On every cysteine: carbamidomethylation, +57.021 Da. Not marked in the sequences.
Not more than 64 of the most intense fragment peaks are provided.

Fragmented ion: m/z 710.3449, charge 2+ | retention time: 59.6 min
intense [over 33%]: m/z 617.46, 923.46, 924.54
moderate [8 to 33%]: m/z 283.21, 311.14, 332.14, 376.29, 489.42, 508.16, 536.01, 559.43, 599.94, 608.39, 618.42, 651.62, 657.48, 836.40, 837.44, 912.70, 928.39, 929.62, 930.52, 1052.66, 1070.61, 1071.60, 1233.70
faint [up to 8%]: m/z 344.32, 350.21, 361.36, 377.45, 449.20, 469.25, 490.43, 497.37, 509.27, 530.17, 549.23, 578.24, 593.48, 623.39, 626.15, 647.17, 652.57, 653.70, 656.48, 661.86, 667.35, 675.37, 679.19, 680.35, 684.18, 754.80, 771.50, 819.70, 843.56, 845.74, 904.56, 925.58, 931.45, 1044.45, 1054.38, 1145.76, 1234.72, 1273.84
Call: VSYFSEW(+31.99)ITQK (65%)
Ion assignments:
m/z 376.29: y3
m/z 489.42: y4
m/z 836.40: y6
m/z 923.46: y7
m/z 1070.61: y8
m/z 536.01: y8^2
m/z 1233.70: y9
m/z 617.46: y9^2
m/z 350.21: b3
m/z 497.37: b4
m/z 931.45: b7
m/z 1044.45: b8
m/z 1052.66: y8-H2O
m/z 608.39: y9-H2O^2
m/z 332.14: b3-H2O
m/z 469.25: a4
m/z 377.45: y3 isotope
m/z 837.44: y6 isotope
m/z 924.54: y7 isotope
m/z 1234.72: y9 isotope

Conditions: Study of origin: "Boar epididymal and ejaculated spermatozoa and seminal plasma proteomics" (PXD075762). The specimen is from Sus scrofa domesticus. The digesting enzyme was trypsin. For these measurements the instrument was LTQ Orbitrap Velos and fragmentation was done by CID. Fragment m/z values are accurate only to about 0.5.